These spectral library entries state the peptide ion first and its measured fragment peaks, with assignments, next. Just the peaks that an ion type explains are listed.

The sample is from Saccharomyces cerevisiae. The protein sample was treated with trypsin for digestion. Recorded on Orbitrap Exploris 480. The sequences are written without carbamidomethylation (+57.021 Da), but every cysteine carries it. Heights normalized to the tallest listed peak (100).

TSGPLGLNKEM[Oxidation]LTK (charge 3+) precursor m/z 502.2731
#1 102.055 (8) "imm. E"
#2 116.071 (41) "y(2)-NH3++"
#3 117.066 (7) "internal SG-CO"
#4 127.087 (26) "internal GP-CO"
#5 129.102 (47) "y(1)-H2O+"
#6 130.087 (19) "y(1)-NH3+"
#7 145.062 (9) "internal SG"
#8 147.113 (35) "y(1)+"
#9 155.081 (54) "internal GP"
#10 161.092 (100) "a(2)+"
#11 171.076 (15) "b(2)-H2O+"
#12 183.150 (31) "internal PL-CO"
#13 189.087 (41) "b(2)+"
#14 211.145 (14) "internal PL"
#15 228.099 (16) "b(3)-H2O+"
#16 230.152 (8) "y(2)-H2O+"
#17 242.114 (18) "internal SGP"
#18 248.161 (26) "y(2)+"
#19 268.166 (21) "internal GPL"
#20 325.188 (9) "internal GPLG"
#21 420.574 (9) "y(11)+++"
#22 420.908 (9) "y(11)+++ isotope"
#23 508.279 (11) "y(4)+"
#24 525.288 (51) "y(9)++"
#25 573.322 (10) "y(5)-CH4SO+"
#26 581.829 (25) "y(10)++"
#27 598.355 (22) "y(11)-CH4SO++"
#28 626.865 (48) "y(12)-CH4SO++"
#29 630.357 (46) "y(11)++"
#30 637.324 (13) "y(5)+"
#31 658.865 (61) "y(12)++"
#32 670.382 (25) "y(13)-CH4SO++"
#33 702.382 (34) "y(13)++"
#34 765.417 (13) "y(6)+"
#35 815.459 (18) "y(7)-CH4SO+"
#36 879.458 (27) "y(7)+"
#37 985.568 (28) "y(9)-CH4SO+"
#38 1049.568 (42) "y(9)+"
#39 1098.651 (9) "y(10)-CH4SO+"
Confidence in the match: confident

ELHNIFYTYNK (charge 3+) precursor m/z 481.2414
#1 102.055 (4) "a(1)+"
#2 110.071 (9) "imm. H"
#3 120.081 (100) "imm. F"
#4 129.102 (17) "y(1)-H2O+"
#5 130.087 (5) "y(1)-NH3+"
#6 136.076 (63) "imm. Y"
#7 147.113 (10) "y(1)+"
#8 215.139 (5) "a(2)+"
#9 237.124 (9) "internal YT-CO"
#10 244.130 (7) "y(2)-NH3+"
#11 247.108 (5) "internal YT-H2O"
#12 252.109 (7) "internal HN"
#13 261.156 (20) "y(2)+"
#14 265.118 (8) "internal YT"
#15 278.114 (3) "internal YN"
#16 362.181 (8) "b(3)-H2O+"
#17 380.193 (9) "b(3)+"
#18 407.194 (4) "y(3)-NH3+"
#19 424.220 (14) "y(3)+"
#20 476.224 (30) "b(4)-H2O+"
#21 494.235 (22) "b(4)+"
#22 525.266 (19) "y(4)+"
#23 579.323 (3) "a(5)+"
#24 589.308 (19) "b(5)-H2O+"
#25 607.324 (14) "b(5)+"
#26 670.316 (5) "y(5)-H2O+"
#27 688.331 (23) "y(5)+"
#28 736.378 (4) "b(6)-H2O+"
#29 754.382 (5) "b(6)+"
Confidence in the match: confident

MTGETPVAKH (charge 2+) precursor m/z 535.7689
#1 104.053 (84) "imm. M"
#2 156.077 (50) "y(1)+"
#3 205.100 (68) "a(2)+"
#4 233.097 (43) "b(2)+"
#5 268.168 (22) "internal PVA"
#6 272.108 (19) "b(3)-H2O+"
#7 284.171 (35) "y(2)+"
#8 288.121 (28) "internal TGE"
#9 396.260 (32) "internal PVAK"
#10 470.251 (25) "y(9)++"
#11 551.327 (100) "y(5)+"
#12 652.388 (24) "y(6)+"
#13 838.445 (89) "y(8)+"
#14 939.485 (59) "y(9)+"
Confidence in the match: confident

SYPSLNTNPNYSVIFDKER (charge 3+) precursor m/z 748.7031
#1 120.081 (46) "imm. F"
#2 136.075 (40) "imm. Y"
#3 175.117 (29) "y(1)+"
#4 223.108 (100) "a(2)+"
#5 432.259 (31) "y(3)+"
#6 627.310 (21) "y(10)-NH3++"
#7 684.353 (37) "y(11)++"
#8 694.352 (54) "y(5)+"
#9 741.374 (17) "y(12)++"
#10 807.437 (57) "y(6)+"
#11 905.464 (16) "y(15)++"
#12 906.502 (25) "y(7)+"
#13 948.968 (17) "y(16)++"
#14 993.533 (38) "y(8)+"
#15 997.502 (28) "y(17)++"
#16 1156.601 (25) "y(9)+"
#17 1367.698 (78) "y(11)+"
Confidence in the match: confident

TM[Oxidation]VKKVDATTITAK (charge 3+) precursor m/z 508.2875
#1 129.103 (100) "y(1)-H2O+"
#2 130.086 (47) "y(1)-NH3+"
#3 147.113 (99) "y(1)+"
#4 249.090 (62) "b(2)+"
#5 319.200 (53) "y(3)+"
#6 476.253 (48) "b(4)+"
#7 486.955 (52) "p-CH4SO+++"
#8 524.310 (37) "y(10)++"
#9 533.331 (66) "y(5)+"
#10 588.349 (37) "y(11)++"
#11 634.373 (38) "y(6)+"
#12 705.416 (46) "y(7)+"
#13 711.410 (29) "y(13)++"
#14 820.434 (41) "y(8)+"
Confidence in the match: confident

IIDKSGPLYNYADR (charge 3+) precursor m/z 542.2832
#1 136.076 (100) "imm. Y"
#2 175.119 (40) "y(1)+"
#3 199.180 (56) "a(2)+"
#4 227.176 (13) "b(2)+"
#5 244.130 (14) "internal DK"
#6 250.118 (6) "internal YN-CO"
#7 273.121 (5) "y(2)-NH3+"
#8 278.115 (7) "internal YN"
#9 290.147 (10) "y(2)+"
#10 342.206 (7) "b(3)+"
#11 355.199 (4) "internal SGPL"
#12 356.205 (6) "b(7)++"
#13 361.182 (29) "y(3)+"
#14 444.245 (4) "internal IDKS"
#15 524.245 (45) "y(4)+"
#16 614.350 (11) "b(6)+"
#17 621.260 (17) "y(5)-NH3+"
#18 633.817 (7) "y(11)-NH3++"
#19 638.290 (64) "y(5)+"
#20 642.323 (14) "y(11)++"
#21 699.841 (23) "y(12)++"
#22 711.408 (8) "b(7)+"
#23 756.380 (7) "y(13)++"
#24 784.325 (11) "y(6)-NH3+"
#25 796.496 (6) "a(8)+"
#26 801.351 (42) "y(6)+"
#27 824.485 (16) "b(8)+"
#28 994.457 (4) "y(8)-NH3+"
#29 1011.484 (21) "y(8)+"
#30 1051.487 (8) "y(9)-NH3+"
#31 1068.509 (32) "y(9)+"
#32 1137.522 (6) "y(10)-H2O+"
#33 1138.519 (8) "y(10)-NH3+"
#34 1155.540 (44) "y(10)+"
Confidence in the match: confident